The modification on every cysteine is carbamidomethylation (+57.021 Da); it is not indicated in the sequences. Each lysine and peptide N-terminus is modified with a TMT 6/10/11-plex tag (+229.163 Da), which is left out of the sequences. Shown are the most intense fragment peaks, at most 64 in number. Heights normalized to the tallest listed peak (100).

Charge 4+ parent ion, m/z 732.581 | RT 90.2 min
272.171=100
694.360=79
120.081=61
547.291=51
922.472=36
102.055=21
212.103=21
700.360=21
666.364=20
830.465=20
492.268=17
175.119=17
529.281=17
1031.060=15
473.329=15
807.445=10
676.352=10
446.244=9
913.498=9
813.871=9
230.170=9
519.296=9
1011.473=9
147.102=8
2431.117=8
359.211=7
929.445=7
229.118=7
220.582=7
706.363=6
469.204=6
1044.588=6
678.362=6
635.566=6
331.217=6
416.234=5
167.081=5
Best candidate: ESTFLDEGPNEQEIT(+79.97)PLQHT(+79.97)PR
Probability correct: 99%
Formula: C117[13C]4H190N31[15N]O48P2
Calculated mass: 2926.2990 Da
Explained intensity: 80%
Neutral mass: 2926.295 Da
Explained peaks:
175.119  y1
272.171  y2
359.211  b1
446.244  b2
547.291  b3
694.360  b4
807.445  b5
922.472  b6
492.268  y4-H3PO4
830.465  y7-H3PO4
1011.473  y8-H3PO4
529.281  b3-H2O
676.352  b4-H2O
331.217  a1
519.296  a3
666.364  a4
212.103  internal PN
229.118  internal LD
469.204  internal PNEQ
102.055  immonium E
120.081  immonium F
230.170  cleaved tag

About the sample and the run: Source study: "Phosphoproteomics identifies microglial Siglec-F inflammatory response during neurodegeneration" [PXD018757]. Derived from Mus musculus. Sample details: method: TMT labelled, phosphopeptide enrichment, LC-MS/MS. The protease here was trypsin. MS2 fragmentation method: HCD.